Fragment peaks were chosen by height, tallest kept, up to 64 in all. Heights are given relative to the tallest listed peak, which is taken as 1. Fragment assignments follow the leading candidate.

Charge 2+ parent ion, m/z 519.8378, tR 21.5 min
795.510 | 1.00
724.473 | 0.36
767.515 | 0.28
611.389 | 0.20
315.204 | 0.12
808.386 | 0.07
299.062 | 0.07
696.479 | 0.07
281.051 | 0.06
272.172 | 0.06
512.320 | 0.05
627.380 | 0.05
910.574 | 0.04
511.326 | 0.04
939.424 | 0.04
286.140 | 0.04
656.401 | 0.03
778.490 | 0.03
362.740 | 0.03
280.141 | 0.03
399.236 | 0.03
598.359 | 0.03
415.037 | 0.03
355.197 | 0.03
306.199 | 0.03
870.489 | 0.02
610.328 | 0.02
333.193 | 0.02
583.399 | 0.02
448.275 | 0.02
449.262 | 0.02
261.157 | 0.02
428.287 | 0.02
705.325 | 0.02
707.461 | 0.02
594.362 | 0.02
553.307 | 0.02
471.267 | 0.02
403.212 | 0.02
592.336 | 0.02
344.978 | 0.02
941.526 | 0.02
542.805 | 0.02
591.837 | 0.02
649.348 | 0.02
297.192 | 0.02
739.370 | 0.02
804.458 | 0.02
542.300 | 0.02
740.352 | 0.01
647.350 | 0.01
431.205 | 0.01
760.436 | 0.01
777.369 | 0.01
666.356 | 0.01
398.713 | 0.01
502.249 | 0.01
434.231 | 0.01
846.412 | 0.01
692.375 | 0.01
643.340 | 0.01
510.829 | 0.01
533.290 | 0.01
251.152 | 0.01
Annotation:
m/z 315.204: y3 +APK
m/z 428.287: y4 +L
m/z 399.236: b3 +RIE
m/z 512.320: b4 +I
m/z 611.389: b5 +V
m/z 306.199: b5^2
m/z 724.473: b6 +L
m/z 362.740: b6^2
m/z 795.510: b7 +A
m/z 594.362: b5-NH3
m/z 297.192: b5-H2O^2
m/z 778.490: b7-NH3
m/z 696.479: a6
m/z 767.515: a7
m/z 510.829: parent-H2O^2
m/z 511.326: parent-NH3^2
Potential peptides: {"RIEIVLAPK": "confident, 99%"}
Formula: C48H87N13O12
Theoretical neutral mass: 1037.6597 Da
Explained intensity: 67%
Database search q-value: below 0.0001
Taxon: Myxococcus xanthus
Apparently also in the isolation window: VADVPALVEK, 2+, precursor 520.80. Ions: b3 286.140, y6 656.401, y8 870.489, y9 941.526

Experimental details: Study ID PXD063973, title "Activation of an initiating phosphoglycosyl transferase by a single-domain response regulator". The biological material was derived from Myxococcus xanthus DK 1622. Experimental condition: strain: DK1622 background; material: cells. Protease: trypsin. For these measurements the instrument was Orbitrap Exploris 480 and fragmentation was done by HCD.